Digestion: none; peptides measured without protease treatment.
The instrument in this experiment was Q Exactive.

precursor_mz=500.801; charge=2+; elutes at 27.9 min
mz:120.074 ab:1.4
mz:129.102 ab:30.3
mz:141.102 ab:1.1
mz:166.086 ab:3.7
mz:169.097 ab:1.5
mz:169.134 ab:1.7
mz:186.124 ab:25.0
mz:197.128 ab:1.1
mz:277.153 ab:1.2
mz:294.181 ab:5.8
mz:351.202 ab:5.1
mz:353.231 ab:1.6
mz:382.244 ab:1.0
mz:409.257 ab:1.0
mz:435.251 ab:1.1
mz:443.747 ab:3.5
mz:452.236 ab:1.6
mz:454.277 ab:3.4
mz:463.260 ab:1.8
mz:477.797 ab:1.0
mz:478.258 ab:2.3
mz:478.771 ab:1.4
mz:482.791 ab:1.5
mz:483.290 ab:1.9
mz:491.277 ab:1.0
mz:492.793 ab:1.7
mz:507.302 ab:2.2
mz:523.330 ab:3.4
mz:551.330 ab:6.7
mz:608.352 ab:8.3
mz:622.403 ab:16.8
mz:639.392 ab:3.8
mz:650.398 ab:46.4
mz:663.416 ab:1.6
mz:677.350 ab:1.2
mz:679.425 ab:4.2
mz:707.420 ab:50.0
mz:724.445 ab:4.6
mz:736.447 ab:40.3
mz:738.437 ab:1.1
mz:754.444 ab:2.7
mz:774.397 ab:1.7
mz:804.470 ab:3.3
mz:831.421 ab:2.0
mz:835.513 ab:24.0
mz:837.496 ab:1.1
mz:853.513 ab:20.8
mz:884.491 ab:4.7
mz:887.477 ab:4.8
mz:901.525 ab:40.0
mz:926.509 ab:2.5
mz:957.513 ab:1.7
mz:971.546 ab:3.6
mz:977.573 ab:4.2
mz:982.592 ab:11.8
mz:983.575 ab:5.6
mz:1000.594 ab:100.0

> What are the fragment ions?
166.086 (y1); 169.134 (a2); 197.128 (b2); 277.153 (y2-NH3); 294.181 (y2); 351.202 (y3); 353.231 (b3); 382.244 (int(PVGK)); 409.257 (b8-H2O^2); 454.277 (b4); 551.330 (b5); 608.352 (int(PRTPVG)); 622.403 (a6); 650.398 (b6); 679.425 (a7); 707.420 (b7); 804.470 (y7); 835.513 (b8); 884.491 (y8-NH3); 901.525 (y8); 1000.594 (prec)

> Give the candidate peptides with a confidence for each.
VPRTPVGKF
Confidence: 0.99

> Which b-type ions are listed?
b2, b3, b4, b5, b6, b7 and b8.

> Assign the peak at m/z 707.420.
The identity of the m/z 707.420 peak is b7: the first 7 residues (VPRTPVG), charge 1+.

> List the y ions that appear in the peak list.
y1, y2, y3, y7 and y8.